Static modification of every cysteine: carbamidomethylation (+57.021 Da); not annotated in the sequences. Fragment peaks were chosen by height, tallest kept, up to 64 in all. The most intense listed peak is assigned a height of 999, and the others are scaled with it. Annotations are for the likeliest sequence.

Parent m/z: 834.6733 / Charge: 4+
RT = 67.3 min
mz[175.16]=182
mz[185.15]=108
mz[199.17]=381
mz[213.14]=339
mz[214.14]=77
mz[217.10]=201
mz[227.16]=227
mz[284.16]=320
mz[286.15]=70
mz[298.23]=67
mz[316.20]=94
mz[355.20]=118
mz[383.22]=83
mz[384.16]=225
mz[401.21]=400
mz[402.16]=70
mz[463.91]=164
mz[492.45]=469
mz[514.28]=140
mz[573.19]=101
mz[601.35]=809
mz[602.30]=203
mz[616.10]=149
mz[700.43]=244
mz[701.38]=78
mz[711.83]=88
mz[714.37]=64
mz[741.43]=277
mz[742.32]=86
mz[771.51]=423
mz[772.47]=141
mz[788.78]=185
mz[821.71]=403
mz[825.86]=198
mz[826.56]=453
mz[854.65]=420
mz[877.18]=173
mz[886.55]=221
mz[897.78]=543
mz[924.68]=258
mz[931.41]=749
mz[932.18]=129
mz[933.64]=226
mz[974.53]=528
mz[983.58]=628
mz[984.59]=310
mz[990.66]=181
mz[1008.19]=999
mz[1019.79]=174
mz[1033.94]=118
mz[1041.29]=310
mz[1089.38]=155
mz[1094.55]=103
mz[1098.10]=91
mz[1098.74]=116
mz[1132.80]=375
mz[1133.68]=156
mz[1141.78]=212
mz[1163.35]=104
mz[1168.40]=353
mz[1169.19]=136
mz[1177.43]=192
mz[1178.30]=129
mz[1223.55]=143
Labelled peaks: 175.16 is y(1), 199.17 is a(2), 227.16 is b(2), 286.15 is y(2)-H2O, 298.23 is b(3), 383.22 is y(3)-H2O, 401.21 is y(3), 402.16 is y(3) isotope, 492.45 is y(9)++, 514.28 is y(4) or b(5), 601.35 is y(5), 602.30 is y(5) isotope, 700.43 is y(6), 701.38 is y(6) isotope, 741.43 is y(22)+++, 771.51 is y(7), 772.47 is y(7) isotope, 854.65 is b(16)++, 886.55 is y(8), 924.68 is b(18)-H2O++, 933.64 is b(18)++, 983.58 is y(9), 984.59 is y(9) isotope, 1033.94 is b(20)++, 1098.10 is b(21)++, 1132.80 is b(22)-H2O++, 1141.78 is b(22)++, 1168.40 is y(23)++, 1177.43 is b(23)++
Potential peptides:
- LLAESESDRLATIGNHSALSESAPDAVSIPER, probability 0.99
Modifications: none | Theoretical neutral mass: 3334.6641 Da | Precursor error: +0.0 ppm | Explained intensity: 48% | Bond coverage: 16 of 31 | Precursor neutral mass: 3334.664 Da | Residues the ladder does not order: E4-R9, A11-H16, S17-A18, L19-S20, S28-I29, P30-E31

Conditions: The sample was obtained from Mycolicibacterium smegmatis. Sample conditions: material: whole cells; medium: Middlebrook 7H9; time: mid-exponential phase (OD600 0.8); genotype: wild type. Enzyme used for proteolysis: trypsin. Source instrument: Orbitrap Fusion. Fragment m/z values are accurate only to about 0.5.